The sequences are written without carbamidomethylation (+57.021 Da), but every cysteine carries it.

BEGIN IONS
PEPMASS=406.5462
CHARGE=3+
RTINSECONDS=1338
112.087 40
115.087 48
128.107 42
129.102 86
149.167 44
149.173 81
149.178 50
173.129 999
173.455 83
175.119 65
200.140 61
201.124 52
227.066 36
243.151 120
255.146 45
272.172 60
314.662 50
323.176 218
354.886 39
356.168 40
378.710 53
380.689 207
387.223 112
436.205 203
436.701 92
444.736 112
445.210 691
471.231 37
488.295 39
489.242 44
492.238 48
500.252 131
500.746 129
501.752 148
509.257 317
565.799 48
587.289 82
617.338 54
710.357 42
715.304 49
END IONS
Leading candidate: SLEDRENARK, probability 99%
Theoretical neutral mass: 1216.6160 Da
Error: +0.6 ppm
Bonds covered: 6 of 9
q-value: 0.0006
Species: Fusobacterium nucleatum
Observed mass: 1216.617 Da
Fragment assignments: imm R-17 112.09, y1-18 129.10, a2 173.13, b2 201.12, y6-17(2+) 378.71, y6(2+) 387.22, y7(2+) 444.74, internal RENA 471.23, y4 488.30, y8-18(2+) 500.25, y8-17(2+) 500.75, y8(2+) 509.26, y9(2+) 565.80, y5 617.34

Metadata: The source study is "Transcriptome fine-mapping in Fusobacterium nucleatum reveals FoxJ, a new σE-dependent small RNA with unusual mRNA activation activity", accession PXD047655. The biological source of the sample is Fusobacterium nucleatum subsp. nucleatum ATCC 23726. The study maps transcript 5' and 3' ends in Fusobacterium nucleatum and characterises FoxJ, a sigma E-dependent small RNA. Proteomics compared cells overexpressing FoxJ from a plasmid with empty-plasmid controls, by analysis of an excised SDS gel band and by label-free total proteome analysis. Conditions of this sample: strain: ATCC 23726; material: cells; genome: NZ_CP028109.1. For digestion, trypsin was used. Acquired on Orbitrap Fusion with HCD.